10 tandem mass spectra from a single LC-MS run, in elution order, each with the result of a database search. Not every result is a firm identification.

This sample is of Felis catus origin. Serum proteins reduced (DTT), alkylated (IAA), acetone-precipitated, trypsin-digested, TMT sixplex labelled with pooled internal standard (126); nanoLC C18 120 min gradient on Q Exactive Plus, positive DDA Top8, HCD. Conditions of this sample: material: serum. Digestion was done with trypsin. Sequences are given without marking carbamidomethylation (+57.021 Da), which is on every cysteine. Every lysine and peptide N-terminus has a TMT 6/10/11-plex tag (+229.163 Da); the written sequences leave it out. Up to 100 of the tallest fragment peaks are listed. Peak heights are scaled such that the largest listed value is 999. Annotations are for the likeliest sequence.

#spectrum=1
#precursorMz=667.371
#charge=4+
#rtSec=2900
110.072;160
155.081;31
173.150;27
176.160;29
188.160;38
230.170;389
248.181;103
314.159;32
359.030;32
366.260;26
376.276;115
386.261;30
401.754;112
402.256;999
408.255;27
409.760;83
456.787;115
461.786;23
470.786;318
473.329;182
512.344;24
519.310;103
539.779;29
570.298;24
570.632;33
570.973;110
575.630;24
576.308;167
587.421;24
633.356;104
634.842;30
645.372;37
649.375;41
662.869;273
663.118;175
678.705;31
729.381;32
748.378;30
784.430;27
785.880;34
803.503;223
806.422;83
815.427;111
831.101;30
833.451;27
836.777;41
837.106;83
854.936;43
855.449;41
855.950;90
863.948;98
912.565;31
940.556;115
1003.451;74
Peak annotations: 376.28: y1, 473.33: y2, 633.36: y3, 748.38: y4, 815.43: y10++, 863.95: y11++, 576.31: y11+++, 587.42: b1, 803.50: b3, 402.26: b3++, 940.56: b4, 470.79: b4++, 519.31: b5++, 678.71: b12+++, 806.42: y10-H2O++, 854.94: y11-H2O++, 855.45: y11-NH3++, 461.79: b4-H2O++, 912.57: a4, 662.87: prec-H2O++++, 663.12: prec-NH3++++, 155.08: internal GP, 110.07: immonium H, 230.17: cleaved tag
ID: KTDHPP(ox)GPKPCDCPK
Certainty: 55%
Other possibilities: KTDHPPGPKP(ox)CDCPK (confidence 15%)
The peaks do not settle the modification site.
Measured neutral mass: 2665.455 Da

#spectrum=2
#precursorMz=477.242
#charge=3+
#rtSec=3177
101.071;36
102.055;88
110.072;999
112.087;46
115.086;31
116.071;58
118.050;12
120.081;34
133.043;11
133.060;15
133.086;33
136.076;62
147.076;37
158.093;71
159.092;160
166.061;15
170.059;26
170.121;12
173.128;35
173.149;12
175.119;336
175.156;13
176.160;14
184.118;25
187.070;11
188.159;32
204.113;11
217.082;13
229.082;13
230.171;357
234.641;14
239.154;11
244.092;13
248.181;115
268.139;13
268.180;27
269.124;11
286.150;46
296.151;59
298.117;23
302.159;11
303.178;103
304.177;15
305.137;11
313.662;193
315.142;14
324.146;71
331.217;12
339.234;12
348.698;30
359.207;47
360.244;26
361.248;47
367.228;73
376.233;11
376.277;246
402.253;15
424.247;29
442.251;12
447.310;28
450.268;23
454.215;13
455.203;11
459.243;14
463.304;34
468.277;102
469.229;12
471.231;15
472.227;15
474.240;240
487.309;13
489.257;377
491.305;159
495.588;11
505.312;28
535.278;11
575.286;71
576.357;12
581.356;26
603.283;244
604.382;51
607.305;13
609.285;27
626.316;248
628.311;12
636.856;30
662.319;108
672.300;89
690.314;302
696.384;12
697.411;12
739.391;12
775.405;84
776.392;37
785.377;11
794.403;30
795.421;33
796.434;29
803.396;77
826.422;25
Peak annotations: 175.12: y1, 303.18: y2, 489.26: y3, 626.32: y4, 313.66: y4++, 474.24: b2, 603.28: b3, 690.31: b4, 803.40: b5, 158.09: y1-NH3, 286.15: y2-NH3, 472.23: y3-NH3, 609.29: y4-NH3, 672.30: b4-H2O, 331.22: a1, 575.29: a3, 662.32: a4, 775.41: a5, 471.23: prec-NH3+++, 217.08: internal ES, 296.15: internal HW-CO, 324.15: internal HW, 101.07: immonium Q, 102.06: immonium E, 110.07: immonium H, 112.09: immonium R-NH3, 159.09: immonium W, 230.17: cleaved tag
ID: EDESIHWQR at M+1
Certainty: 90%
Theoretical neutral mass: 1427.6996 Da; Measured neutral mass: 1428.704 Da (M+1 peak); Stretches of unproven order: E1-D2

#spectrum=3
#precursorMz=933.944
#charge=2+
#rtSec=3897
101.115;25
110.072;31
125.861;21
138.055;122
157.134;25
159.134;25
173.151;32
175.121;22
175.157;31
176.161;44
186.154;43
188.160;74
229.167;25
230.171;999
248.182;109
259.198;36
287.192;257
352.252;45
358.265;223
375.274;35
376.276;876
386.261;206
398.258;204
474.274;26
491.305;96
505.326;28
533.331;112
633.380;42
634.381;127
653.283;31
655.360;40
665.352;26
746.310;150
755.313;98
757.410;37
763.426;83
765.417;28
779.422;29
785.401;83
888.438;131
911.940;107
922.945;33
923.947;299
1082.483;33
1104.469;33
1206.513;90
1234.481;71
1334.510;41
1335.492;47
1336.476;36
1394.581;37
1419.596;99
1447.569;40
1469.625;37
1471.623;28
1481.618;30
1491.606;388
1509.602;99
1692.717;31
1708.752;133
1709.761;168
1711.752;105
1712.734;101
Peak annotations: 376.28: y1, 491.31: y2, 633.38: y4, 1082.48: y7, 1481.62: y10, 287.19: b1, 386.26: b2, 533.33: b3, 634.38: b4, 785.40: b5, 1491.61: b11, 474.27: y2-NH3, 259.20: a1, 358.27: a2, 757.41: a5, 230.17: cleaved tag
ID: GVFTECCEAADK and a sodium ion in place of a proton (+21.982 Da), position not fixed by the fragments
Certainty: 90%
Measured neutral mass: 1865.873 Da

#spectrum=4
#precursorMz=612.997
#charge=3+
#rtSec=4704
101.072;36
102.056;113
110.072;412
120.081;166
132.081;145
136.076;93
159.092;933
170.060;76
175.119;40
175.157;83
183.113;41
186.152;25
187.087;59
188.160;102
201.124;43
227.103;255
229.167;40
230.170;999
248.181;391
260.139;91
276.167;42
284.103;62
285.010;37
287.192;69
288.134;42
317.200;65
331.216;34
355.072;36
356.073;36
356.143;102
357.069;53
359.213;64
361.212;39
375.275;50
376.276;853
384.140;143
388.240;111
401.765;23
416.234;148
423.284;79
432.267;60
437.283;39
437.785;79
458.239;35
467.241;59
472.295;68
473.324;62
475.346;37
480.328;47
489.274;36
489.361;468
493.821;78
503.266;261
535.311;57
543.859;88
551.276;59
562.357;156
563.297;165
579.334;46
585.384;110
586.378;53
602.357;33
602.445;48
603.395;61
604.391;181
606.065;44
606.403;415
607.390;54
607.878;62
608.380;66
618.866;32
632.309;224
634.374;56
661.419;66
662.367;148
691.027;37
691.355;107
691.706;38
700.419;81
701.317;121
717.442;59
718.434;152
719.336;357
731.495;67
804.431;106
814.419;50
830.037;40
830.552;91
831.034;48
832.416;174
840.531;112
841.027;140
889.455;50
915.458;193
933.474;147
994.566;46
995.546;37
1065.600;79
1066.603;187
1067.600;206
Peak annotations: 376.28: y1, 489.36: y2, 604.39: y3, 718.43: y4, 317.20: b1, 388.24: b2, 503.27: b3, 632.31: b4, 719.34: b5, 832.42: b6, 933.47: b7, 586.38: y3-H2O, 700.42: y4-H2O, 814.42: b6-H2O, 915.46: b7-H2O, 804.43: a6, 102.06: immonium E, 159.09: immonium W, 230.17: cleaved tag
ID: SADESLTWNN(deam)LK
Certainty: 75%
Other possibilities: SADESLTWN(deam)NLK (confidence 20%)
The peaks do not settle the modification site.
Measured neutral mass: 1835.969 Da

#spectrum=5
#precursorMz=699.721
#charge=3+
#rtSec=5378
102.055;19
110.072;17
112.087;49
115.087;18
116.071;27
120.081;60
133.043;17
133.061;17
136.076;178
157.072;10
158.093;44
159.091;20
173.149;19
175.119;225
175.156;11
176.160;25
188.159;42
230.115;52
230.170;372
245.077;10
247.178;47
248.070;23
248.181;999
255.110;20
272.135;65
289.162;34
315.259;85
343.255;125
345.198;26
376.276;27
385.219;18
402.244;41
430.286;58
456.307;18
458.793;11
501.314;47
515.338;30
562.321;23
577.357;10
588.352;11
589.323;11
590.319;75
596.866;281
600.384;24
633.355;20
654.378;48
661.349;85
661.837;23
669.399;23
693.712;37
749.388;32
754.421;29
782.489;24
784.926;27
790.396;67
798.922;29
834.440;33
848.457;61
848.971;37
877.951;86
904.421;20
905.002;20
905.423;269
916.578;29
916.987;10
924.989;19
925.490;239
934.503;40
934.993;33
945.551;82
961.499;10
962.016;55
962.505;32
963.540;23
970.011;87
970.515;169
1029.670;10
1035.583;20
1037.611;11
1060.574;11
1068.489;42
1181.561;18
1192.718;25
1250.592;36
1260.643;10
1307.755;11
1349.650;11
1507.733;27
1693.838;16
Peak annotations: no ion series assigned
ID: none found
Measured neutral mass: 2096.141 Da

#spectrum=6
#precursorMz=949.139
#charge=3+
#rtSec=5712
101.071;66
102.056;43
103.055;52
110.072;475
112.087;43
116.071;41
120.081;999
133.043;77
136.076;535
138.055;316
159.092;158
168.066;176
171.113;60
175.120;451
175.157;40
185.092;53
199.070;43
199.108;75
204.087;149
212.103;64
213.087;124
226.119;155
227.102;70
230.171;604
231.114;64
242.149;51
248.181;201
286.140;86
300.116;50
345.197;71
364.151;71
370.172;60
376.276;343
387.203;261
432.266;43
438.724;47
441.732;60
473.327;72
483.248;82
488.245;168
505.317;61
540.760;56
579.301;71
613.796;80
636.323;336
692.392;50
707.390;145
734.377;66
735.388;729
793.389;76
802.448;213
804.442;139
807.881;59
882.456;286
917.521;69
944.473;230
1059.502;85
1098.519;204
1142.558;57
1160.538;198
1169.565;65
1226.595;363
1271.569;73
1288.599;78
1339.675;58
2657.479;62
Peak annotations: 175.12: y1, 387.20: y3, 488.25: y4, 944.47: y8, 1059.50: y9, 1160.54: y10, 1288.60: y11, 345.20: b1, 579.30: b3, 636.32: b4, 735.39: b5, 882.46: b6, 1098.52: b8, 1169.57: b9, 1226.60: b10, 1339.68: b11, 370.17: y3-NH3, 1142.56: y10-H2O, 1271.57: y11-NH3, 707.39: a5, 171.11: internal GL, 185.09: internal PD-CO, 199.11: internal TP, 213.09: internal PD, 242.15: internal LQ, 364.15: internal FTD, 101.07: immonium Q, 112.09: immonium R-NH3, 120.08: immonium F, 136.08: immonium Y, 230.17: cleaved tag
ID: DYAGVFTDAGLAFQTN(deam)TNLQTPDR
Certainty: 95%
Theoretical neutral mass: 2844.3769 Da; Measured neutral mass: 2844.395 Da; Stretches of unproven order: Y2-A3, T7-D8, A12-F13, T17-Q20, P22-D23

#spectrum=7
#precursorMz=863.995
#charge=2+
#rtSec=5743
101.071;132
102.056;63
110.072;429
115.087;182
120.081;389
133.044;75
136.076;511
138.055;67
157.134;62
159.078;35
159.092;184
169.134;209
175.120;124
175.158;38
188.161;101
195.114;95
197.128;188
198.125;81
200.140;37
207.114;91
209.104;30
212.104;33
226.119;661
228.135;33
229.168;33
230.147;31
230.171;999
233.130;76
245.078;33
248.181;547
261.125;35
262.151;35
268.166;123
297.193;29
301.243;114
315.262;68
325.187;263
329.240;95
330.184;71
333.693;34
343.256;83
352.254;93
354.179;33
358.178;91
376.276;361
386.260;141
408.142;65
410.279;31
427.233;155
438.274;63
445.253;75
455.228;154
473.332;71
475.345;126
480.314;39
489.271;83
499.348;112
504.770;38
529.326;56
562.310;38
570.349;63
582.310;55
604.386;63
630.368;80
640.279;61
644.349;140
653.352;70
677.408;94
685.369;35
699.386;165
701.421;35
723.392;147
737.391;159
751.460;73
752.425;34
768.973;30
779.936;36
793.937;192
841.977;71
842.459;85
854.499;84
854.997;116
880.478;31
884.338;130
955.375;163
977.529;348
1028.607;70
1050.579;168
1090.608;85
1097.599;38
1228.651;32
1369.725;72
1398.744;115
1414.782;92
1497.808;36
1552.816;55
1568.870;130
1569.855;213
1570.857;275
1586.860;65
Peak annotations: 376.28: y1, 677.41: y4, 1097.60: y8, 1228.65: y9, 1398.74: y11, 329.24: b1, 386.26: b2, 499.35: b3, 701.42: b5, 1050.58: b8, 301.24: a1, 855.00: prec-H2O++, 102.06: immonium E, 230.17: cleaved tag
ID: VGLMAIVDEATK and a sodium ion in place of a proton (+21.982 Da), position not fixed by the fragments
Certainty: 40%
Measured neutral mass: 1725.975 Da

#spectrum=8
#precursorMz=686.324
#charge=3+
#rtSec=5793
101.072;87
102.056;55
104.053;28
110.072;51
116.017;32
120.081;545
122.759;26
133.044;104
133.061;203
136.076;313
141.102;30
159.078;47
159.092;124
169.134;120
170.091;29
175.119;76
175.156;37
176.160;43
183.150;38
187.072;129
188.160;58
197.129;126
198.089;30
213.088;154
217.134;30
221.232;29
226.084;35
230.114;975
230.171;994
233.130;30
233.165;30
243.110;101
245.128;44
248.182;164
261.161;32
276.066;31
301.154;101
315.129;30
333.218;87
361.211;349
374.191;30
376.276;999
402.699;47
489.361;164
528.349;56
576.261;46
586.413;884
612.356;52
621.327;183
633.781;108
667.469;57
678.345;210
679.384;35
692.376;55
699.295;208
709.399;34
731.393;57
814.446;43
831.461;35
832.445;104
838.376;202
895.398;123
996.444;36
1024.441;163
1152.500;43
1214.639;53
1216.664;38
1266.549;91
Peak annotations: 133.06: y1, 230.11: y2, 301.15: y3, 361.21: b1, 621.33: b3, 678.35: b4, 838.38: b5, 895.40: b6, 1024.44: b7, 1152.50: b8, 1266.55: b9, 213.09: y2-NH3, 333.22: a1, 996.44: a7, 315.13: internal GEQ, 101.07: immonium Q, 102.06: immonium E, 104.05: immonium M, 120.08: immonium F, 133.04: immonium C(cam), 136.08: immonium Y, 230.17: cleaved tag
ID: MPYGCGEQNMVLFAPN
Certainty: 99%
Theoretical neutral mass: 2055.9419 Da; Measured neutral mass: 2055.950 Da; Stretches of unproven order: P2-Y3, M10-F13

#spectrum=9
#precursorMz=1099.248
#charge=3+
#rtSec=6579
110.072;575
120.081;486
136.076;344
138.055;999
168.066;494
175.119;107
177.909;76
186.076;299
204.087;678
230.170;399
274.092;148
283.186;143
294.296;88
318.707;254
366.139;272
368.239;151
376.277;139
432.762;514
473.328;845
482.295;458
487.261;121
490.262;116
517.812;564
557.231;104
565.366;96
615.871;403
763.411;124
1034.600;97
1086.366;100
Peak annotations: 175.12: y1, 490.26: y4, 565.37: b3, 283.19: b3++, 318.71: b4++, 368.24: b5++, 432.76: b6++, 482.30: b7++, 517.81: b8++, 615.87: b10-H2O++, 110.07: immonium H, 120.08: immonium F, 136.08: immonium Y, 230.17: cleaved tag
ID: VVHAVEVALTAFNTQSN(deam)GSYFQLVEVSR
Certainty: 40%
Other possibilities: VVHAVEVALTAFN(deam)TQSNGSYFQLVEVSR (confidence 20%); VVHAVEVALTAFNTQSNGSYFQLVEVSR at M+1 (confidence 15%); VVHAVEVALTAFNTQSNGSYFQ(deam)LVEVSR (confidence 5%)
The 1 Da shift has two readings: isotope or deamidation.
Measured neutral mass: 3294.722 Da

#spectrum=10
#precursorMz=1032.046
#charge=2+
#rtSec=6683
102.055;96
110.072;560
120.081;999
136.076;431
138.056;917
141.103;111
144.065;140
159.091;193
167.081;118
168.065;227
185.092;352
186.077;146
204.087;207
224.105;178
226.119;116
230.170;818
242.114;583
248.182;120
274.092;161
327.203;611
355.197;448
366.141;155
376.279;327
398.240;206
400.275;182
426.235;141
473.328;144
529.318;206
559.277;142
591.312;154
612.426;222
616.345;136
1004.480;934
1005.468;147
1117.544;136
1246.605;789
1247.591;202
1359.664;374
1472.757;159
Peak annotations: 591.31: y6, 400.28: b2, 529.32: b3, 616.35: b4, 1004.48: b8, 1117.54: b9, 1246.61: b10, 1359.66: b11, 1472.76: b12, 224.11: internal PSG-H2O, 242.11: internal PSG, 355.20: internal LPSG, 426.24: internal PSGLA, 102.06: immonium E, 120.08: immonium F, 230.17: cleaved tag
ID: GIESGSEDLEILPSGLAF
Certainty: 90%
Theoretical neutral mass: 2062.0673 Da; Measured neutral mass: 2062.077 Da; Stretches of unproven order: G1-I2, G5-D8, P13-F18